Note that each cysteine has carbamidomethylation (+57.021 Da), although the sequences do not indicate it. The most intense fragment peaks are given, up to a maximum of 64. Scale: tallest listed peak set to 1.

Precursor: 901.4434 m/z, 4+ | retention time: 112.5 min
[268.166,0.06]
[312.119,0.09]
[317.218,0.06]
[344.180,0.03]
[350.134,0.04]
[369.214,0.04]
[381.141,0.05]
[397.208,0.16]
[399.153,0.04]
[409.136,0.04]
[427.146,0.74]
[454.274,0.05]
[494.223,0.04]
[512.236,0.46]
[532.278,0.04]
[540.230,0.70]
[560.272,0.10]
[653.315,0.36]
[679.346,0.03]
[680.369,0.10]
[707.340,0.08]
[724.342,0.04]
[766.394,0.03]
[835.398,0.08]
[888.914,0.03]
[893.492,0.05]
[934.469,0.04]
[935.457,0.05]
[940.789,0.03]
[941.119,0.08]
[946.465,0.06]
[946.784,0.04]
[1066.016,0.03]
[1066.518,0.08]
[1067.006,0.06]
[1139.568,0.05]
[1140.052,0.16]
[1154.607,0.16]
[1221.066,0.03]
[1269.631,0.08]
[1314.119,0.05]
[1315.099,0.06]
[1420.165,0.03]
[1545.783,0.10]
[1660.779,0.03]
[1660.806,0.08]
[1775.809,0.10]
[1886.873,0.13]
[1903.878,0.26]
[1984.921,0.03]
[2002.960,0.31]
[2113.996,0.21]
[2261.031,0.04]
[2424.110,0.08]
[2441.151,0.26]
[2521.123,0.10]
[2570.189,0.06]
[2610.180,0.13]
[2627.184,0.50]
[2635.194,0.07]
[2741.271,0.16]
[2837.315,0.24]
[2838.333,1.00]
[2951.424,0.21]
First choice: [Gln->pyro-Glu]-QAEDILIPLGEYFQVQDDYLDNFGRPEHIGK
How sure: 0.99
Close rivals: none
Chemical formula: C164H240N40O52; Calculated monoisotopic mass: 3601.7365 Da; Error: +2.2 ppm; Explained intensity: 70%; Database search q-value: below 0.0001; Taxon: Sordaria macrospora; Order not shown by the fragments: Q1-E3, P8-L9, Y12-F13, Y19-L20, N22-F23, G24-R25, P26-E27, I29-K31
Annotated peaks:
[268.166,0.06] "int(PLG)"
[312.119,0.09] "b3"
[317.218,0.06] "y3"
[344.180,0.03] "unknown"
[350.134,0.04] "int(GEY)"
[369.214,0.04] "unknown"
[381.141,0.05] "unknown"
[397.208,0.16] "int(PLGE)"
[399.153,0.04] "a4"
[409.136,0.04] "b4-H2O"
[427.146,0.74] "b4"
[454.274,0.05] "y4"
[494.223,0.04] "unknown"
[512.236,0.46] "a5"
[532.278,0.04] "unknown"
[540.230,0.70] "b5"
[560.272,0.10] "int(PLGEY)"
[653.315,0.36] "b6"
[679.346,0.03] "unknown"
[680.369,0.10] "y6"
[707.340,0.08] "int(PLGEYF)"
[724.342,0.04] "unknown"
[766.394,0.03] "b7"
[835.398,0.08] "unknown"
[888.914,0.03] "unknown"
[893.492,0.05] "y8"
[934.469,0.04] "unknown"
[935.457,0.05] "unknown"
[940.789,0.03] "unknown"
[941.119,0.08] "unknown"
[946.465,0.06] "y24+++"
[946.784,0.04] "unknown"
[1066.016,0.03] "y18++"
[1066.518,0.08] "unknown"
[1067.006,0.06] "unknown"
[1139.568,0.05] "unknown"
[1140.052,0.16] "unknown"
[1154.607,0.16] "y10"
[1221.066,0.03] "y20++"
[1269.631,0.08] "y11"
[1314.119,0.05] "y22++"
[1315.099,0.06] "unknown"
[1420.165,0.03] "unknown"
[1545.783,0.10] "y13"
[1660.779,0.03] "unknown"
[1660.806,0.08] "y14"
[1775.809,0.10] "y15"
[1886.873,0.13] "y16-NH3"
[1903.878,0.26] "y16"
[1984.921,0.03] "y17-H2O"
[2002.960,0.31] "y17"
[2113.996,0.21] "y18-NH3"
[2261.031,0.04] "y19-NH3"
[2424.110,0.08] "y20-NH3"
[2441.151,0.26] "y20"
[2521.123,0.10] "unknown"
[2570.189,0.06] "y21"
[2610.180,0.13] "y22-NH3"
[2627.184,0.50] "y22"
[2635.194,0.07] "unknown"
[2741.271,0.16] "unknown"
[2837.315,0.24] "y24"
[2838.333,1.00] "unknown"
[2951.424,0.21] "unknown"

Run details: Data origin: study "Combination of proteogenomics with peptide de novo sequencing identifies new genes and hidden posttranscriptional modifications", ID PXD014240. The origin of the sample is Sordaria macrospora. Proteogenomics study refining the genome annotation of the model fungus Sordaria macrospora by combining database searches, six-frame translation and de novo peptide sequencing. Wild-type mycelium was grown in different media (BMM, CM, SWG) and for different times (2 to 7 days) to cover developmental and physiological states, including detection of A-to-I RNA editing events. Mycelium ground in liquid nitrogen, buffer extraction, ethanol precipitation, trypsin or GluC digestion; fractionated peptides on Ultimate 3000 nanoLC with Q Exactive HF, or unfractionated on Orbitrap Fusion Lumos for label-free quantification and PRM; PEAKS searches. Experimental condition: strain: R19027 (wild type); genotype: wild type; genome: PRJNA391581; material: mycelium; time: 7 days; medium: BMM liquid medium; method: trypsin digestion, pH 8. Proteins were digested with trypsin.